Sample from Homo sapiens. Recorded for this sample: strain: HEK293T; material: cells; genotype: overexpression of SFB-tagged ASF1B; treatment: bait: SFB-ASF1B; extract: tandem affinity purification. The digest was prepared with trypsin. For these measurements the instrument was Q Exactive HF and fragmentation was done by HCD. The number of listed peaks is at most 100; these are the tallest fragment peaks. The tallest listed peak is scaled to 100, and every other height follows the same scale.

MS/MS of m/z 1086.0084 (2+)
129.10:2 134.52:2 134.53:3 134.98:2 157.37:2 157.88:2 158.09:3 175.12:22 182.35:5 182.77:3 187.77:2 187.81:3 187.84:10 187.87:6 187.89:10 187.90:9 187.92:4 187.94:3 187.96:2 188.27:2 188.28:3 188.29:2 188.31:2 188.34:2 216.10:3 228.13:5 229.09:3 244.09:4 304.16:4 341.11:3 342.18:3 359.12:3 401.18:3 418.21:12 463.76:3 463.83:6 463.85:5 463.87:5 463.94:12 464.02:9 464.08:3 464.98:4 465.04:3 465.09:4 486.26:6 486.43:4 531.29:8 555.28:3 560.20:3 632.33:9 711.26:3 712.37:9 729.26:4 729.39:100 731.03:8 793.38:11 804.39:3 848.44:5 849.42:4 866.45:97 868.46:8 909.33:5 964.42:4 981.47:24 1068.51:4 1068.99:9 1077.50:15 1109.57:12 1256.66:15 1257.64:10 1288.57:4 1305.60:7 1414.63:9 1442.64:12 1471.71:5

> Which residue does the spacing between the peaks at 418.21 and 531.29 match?
The step is 113.08; leucine or isoleucine (L/I) has residue mass 113.08 and matches it.

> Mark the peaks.
y1-NH3 (158.09) | y1 (175.12) | internal SQ (216.10) | b2 (228.13) | internal NN (229.09) | internal NE (244.09) | y2 (304.16) | internal NED-H2O (341.11) | b3 (342.18) | internal NED (359.12) | y3-NH3 (401.18) | y3 (418.21) | y4 (531.29) | y9 2+ (555.28) | y5 (632.33) | y6-NH3 (712.37) | y6 (729.39) | y13 2+ (793.38) | y7-H2O (848.44) | y7-NH3 (849.42) | y7 (866.45) | y8 (981.47) | precursor-NH3 2+ (1077.50) | y9 (1109.57) | y10 (1256.66) | b11 (1305.60) | a12 (1414.63) | b12 (1442.64) | y12 (1471.71)

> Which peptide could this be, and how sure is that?
INNEDNSQFKDHPTLNER, probability 99%

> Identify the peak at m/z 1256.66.
Ion y10 is the peak at m/z 1256.66: the last 10 residues (FKDHPTLNER), charge 1+.

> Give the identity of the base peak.
At m/z 729.39 the ion is y6, which denotes the last 6 residues (PTLNER), charge 1+.